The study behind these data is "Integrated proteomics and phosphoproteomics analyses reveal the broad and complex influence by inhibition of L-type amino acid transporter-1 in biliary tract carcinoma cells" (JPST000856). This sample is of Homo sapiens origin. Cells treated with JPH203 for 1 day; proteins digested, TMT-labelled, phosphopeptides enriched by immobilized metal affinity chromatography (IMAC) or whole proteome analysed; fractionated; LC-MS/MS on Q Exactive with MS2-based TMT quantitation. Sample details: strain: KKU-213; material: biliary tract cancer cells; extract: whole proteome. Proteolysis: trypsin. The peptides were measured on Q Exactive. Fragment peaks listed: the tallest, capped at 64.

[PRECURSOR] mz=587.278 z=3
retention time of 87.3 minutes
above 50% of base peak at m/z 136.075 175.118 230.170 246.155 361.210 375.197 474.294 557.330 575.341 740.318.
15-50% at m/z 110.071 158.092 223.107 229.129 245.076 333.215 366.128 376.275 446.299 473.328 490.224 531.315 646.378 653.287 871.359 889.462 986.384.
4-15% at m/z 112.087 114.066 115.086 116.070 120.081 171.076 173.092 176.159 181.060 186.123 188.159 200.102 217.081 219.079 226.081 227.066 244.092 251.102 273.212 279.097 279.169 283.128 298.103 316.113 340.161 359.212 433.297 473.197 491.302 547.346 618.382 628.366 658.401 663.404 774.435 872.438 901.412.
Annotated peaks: [(112.09, "imm R-NH3"), (136.08, "imm Y"), (158.09, "y1-NH3"), (173.09, "int. TA"), (175.12, "y1"), (200.10, "int. AQ"), (217.08, "int. DE-CO"), (219.08, "int. MS"), (223.11, "int. SY-CO"), (227.07, "int. DE-H2O"), (229.13, "y2-NH3"), (230.17, "tag ion"), (244.09, "int. QD"), (245.08, "int. DE"), (246.16, "y2"), (251.10, "int. SY"), (279.10, "int. YD"), (298.10, "int. DEA-H2O"), (316.11, "int. DEA"), (333.22, "a1"), (361.21, "b1"), (366.13, "int. SYD"), (375.20, "y3"), (446.30, "a2"), (473.20, "y4-NH3"), (474.29, "b2"), (490.22, "y4"), (547.35, "a3"), (557.33, "b3-H2O"), (575.34, "b3"), (618.38, "a4"), (628.37, "b4-H2O"), (646.38, "b4"), (653.29, "y5"), (740.32, "y6"), (774.44, "b5"), (871.36, "y7"), (872.44, "b6-NH3"), (889.46, "b6"), (986.38, "y8")]
Sequence: (tmt)-MLTAQDMSYDEAR, probability 99%
Mods: a TMT 6/10/11-plex tag on the N-terminus
Formula: C70[13C]4H119N18[15N]O26S2
Monoisotopic mass: 1758.8120 Da
Backbone bonds with an ion: 12 of 12
Protein: Spectrin beta chain, non-erythrocytic 1 (SPTBN1, Q01082)
Precursor neutral mass: 1758.812 Da